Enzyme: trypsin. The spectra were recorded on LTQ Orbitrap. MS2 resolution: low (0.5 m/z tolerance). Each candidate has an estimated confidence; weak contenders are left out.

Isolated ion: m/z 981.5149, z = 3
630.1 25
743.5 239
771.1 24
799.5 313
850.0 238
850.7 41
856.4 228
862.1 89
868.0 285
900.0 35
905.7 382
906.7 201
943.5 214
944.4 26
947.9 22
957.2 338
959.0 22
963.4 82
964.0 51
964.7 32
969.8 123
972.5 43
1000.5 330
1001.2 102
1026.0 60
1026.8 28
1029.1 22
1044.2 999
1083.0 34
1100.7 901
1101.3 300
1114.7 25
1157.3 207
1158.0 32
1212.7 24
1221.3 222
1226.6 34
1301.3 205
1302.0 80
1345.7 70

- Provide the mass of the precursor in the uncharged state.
  Applying (m/z − 1.00728) × 3 yields 2941.523 Da.

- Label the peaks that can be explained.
  - y8, 972.5
- y10, 1114.7
- y14^2, 771.1
- y15^2, 799.5
- y16^2, 850.0
- y18^2, 957.2
- y19^2, 1000.5
- y20^2, 1044.2
- y21^2, 1100.7
- y22^2, 1157.3
- y23^2, 1221.3
- y24^2, 1301.3
- y24^3, 868.0
- y25^3, 905.7
- b6, 743.5
- b7, 856.4
- b8, 943.5
- b12, 1345.7
- y24-18^3 or y24-17^3, 862.1
- b8 iso1, 944.4

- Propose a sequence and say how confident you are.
  DIIC(+57.02)QIISSTITGDVVLAAAYSHELPR
Estimated confidence: confident

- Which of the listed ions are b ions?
  b6, b7, b8 and b12.

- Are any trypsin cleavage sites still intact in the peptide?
  It has none.